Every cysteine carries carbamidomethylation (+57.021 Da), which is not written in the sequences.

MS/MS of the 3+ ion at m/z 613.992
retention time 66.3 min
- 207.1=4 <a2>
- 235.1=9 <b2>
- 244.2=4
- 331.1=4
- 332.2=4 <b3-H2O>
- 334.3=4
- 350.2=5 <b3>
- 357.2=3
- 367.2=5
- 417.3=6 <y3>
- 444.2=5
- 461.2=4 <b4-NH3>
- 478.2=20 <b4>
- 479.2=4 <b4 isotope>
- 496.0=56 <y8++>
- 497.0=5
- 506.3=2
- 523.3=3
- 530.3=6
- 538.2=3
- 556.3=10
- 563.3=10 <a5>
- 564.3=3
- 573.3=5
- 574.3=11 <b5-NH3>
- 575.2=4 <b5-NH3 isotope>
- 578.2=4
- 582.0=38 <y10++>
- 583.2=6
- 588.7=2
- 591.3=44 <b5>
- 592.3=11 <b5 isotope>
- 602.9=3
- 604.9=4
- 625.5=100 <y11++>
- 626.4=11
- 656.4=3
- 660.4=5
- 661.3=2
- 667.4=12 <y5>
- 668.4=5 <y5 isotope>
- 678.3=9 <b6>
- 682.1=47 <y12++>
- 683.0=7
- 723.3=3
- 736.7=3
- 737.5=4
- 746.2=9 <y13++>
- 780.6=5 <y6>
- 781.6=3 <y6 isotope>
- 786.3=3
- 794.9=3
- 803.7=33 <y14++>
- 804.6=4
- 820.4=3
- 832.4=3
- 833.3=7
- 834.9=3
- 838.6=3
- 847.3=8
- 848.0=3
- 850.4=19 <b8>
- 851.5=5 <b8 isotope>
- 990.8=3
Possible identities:
1) FSDQISGDPLIHLLER: almost certain, 99%
Modifications: none
Chemical formula: C82H130N22O26
Share of listed intensity explained: 75%
Source protein: NADH-quinone oxidoreductase subunit G (H641_05908, U1GHT9)
Taxon: Cutibacterium granulosum
Order not fixed by the main ion series: F1-S2, G7-D8, P9-L10, H12-L13, L14-R16

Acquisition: The sample was obtained from Cutibacterium granulosum DSM 20700. Peptides were generated by digestion with trypsin. These are CID spectra acquired on Orbitrap Fusion Lumos. Low-resolution MS/MS; allow 0.5 m/z on fragment masses.